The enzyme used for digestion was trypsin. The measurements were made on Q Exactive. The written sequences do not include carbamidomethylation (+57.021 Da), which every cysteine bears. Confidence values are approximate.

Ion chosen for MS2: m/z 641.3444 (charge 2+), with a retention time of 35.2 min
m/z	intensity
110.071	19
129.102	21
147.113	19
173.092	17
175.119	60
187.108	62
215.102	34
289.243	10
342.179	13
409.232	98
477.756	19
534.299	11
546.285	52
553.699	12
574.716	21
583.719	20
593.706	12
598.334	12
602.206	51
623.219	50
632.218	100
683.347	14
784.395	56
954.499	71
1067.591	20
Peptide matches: {"DVIGITHHPHR": "confident, 99%"}
Backbone bonds with an ion: 7 of 10 | Stretches of unproven order: D1-V2, G4-I5, P9-H10
Marked peaks: y1 at 175.119, y3 at 409.232, y4 at 546.285, y5 at 683.347, y5²⁺ at 342.179, y6 at 784.395, y8 at 954.499, y8²⁺ at 477.756, y9 at 1067.591, y9²⁺ at 534.299, b2 at 215.102, a2 at 187.108, Imm-H at 110.071